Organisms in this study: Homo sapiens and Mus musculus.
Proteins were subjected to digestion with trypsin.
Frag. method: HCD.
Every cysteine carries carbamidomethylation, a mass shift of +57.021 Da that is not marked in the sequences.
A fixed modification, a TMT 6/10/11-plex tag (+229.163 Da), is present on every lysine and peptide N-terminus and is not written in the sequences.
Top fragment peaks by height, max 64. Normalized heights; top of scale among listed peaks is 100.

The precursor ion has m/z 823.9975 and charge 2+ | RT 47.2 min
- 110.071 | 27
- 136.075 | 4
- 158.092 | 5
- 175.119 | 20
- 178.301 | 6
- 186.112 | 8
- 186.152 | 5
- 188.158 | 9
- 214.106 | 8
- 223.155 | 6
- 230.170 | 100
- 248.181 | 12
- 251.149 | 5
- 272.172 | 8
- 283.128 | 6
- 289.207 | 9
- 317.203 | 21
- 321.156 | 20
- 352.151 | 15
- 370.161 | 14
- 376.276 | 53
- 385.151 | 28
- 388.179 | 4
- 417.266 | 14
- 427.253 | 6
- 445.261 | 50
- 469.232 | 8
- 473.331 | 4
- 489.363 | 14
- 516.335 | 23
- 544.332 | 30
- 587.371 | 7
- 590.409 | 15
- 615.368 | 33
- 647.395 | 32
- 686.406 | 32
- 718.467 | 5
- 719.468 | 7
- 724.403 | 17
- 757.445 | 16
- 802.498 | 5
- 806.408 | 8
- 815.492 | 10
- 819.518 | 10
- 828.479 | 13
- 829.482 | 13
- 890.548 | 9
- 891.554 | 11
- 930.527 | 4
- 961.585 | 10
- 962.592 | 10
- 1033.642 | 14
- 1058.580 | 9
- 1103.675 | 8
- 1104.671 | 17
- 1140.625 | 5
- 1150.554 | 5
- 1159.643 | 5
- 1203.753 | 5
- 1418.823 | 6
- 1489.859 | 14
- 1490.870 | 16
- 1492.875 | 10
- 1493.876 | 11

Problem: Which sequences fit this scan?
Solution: SQVAAAATQTLK
Assignment confidence: near certain, 99%

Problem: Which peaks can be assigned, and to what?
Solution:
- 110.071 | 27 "none"
- 136.075 | 4 "none"
- 158.092 | 5 "none"
- 175.119 | 20 "none"
- 178.301 | 6 "none"
- 186.112 | 8 "none"
- 186.152 | 5 "none"
- 188.158 | 9 "none"
- 214.106 | 8 "none"
- 223.155 | 6 "none"
- 230.170 | 100 "intact tag"
- 248.181 | 12 "none"
- 251.149 | 5 "none"
- 272.172 | 8 "none"
- 283.128 | 6 "none"
- 289.207 | 9 "a1"
- 317.203 | 21 "b1"
- 321.156 | 20 "none"
- 352.151 | 15 "none"
- 370.161 | 14 "none"
- 376.276 | 53 "y1"
- 385.151 | 28 "none"
- 388.179 | 4 "none"
- 417.266 | 14 "a2"
- 427.253 | 6 "b2-18"
- 445.261 | 50 "b2"
- 469.232 | 8 "none"
- 473.331 | 4 "none"
- 489.363 | 14 "y2"
- 516.335 | 23 "a3"
- 544.332 | 30 "b3"
- 587.371 | 7 "a4"
- 590.409 | 15 "y3"
- 615.368 | 33 "b4"
- 647.395 | 32 "none"
- 686.406 | 32 "b5"
- 718.467 | 5 "y4"
- 719.468 | 7 "none"
- 724.403 | 17 "none"
- 757.445 | 16 "b6"
- 802.498 | 5 "y5-17"
- 806.408 | 8 "none"
- 815.492 | 10 "parent-17(2+)"
- 819.518 | 10 "y5"
- 828.479 | 13 "b7"
- 829.482 | 13 "b7+i"
- 890.548 | 9 "y6"
- 891.554 | 11 "none"
- 930.527 | 4 "none"
- 961.585 | 10 "y7"
- 962.592 | 10 "y7+i"
- 1033.642 | 14 "none"
- 1058.580 | 9 "none"
- 1103.675 | 8 "y9"
- 1104.671 | 17 "none"
- 1140.625 | 5 "b10-18"
- 1150.554 | 5 "none"
- 1159.643 | 5 "none"
- 1203.753 | 5 "none"
- 1418.823 | 6 "none"
- 1489.859 | 14 "none"
- 1490.870 | 16 "none"
- 1492.875 | 10 "none"
- 1493.876 | 11 "none"

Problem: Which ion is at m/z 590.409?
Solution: The ion y3 accounts for m/z 590.409: the last 3 residues (TLK), charge 1+.

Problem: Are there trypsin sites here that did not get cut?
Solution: Count: 0.

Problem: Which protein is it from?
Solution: RRP12-like protein (Rrp12, Q6P5B0, Mus musculus), residues 430 to 441.